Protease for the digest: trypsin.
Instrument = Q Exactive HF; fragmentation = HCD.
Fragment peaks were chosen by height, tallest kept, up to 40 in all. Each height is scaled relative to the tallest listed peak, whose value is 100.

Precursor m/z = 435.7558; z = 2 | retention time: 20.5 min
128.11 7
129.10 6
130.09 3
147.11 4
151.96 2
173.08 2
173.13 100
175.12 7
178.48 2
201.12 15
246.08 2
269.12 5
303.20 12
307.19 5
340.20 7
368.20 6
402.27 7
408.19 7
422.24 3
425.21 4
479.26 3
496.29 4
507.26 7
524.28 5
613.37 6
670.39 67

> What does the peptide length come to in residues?
Residues: 9.

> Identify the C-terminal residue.
Lysine (K)

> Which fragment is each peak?
147.11 -> y1+ +K | 303.20 -> y3+ +GV | 402.27 -> y4+ +V | 613.37 -> y6+ +PN | 307.19 -> y6++ | 670.39 -> y7+ +G | 201.12 -> b2+ +TV | 129.10 -> y1-H2O+ | 130.09 -> y1-NH3+ | 173.13 -> a2+ | 269.12 -> int. GPN | 368.20 -> int. VGPN

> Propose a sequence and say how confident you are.
TVGPNVGVK
Confidence: 0.98
Next best: -

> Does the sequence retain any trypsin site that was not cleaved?
None were missed.

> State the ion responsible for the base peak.
The m/z 173.13 peak is a2+, meaning the first 2 residues (TV), charge 1+, minus CO.

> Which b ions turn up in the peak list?
b2.

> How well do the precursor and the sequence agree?
By calculation the m/z is 435.7558, which means an error of 0.0 ppm.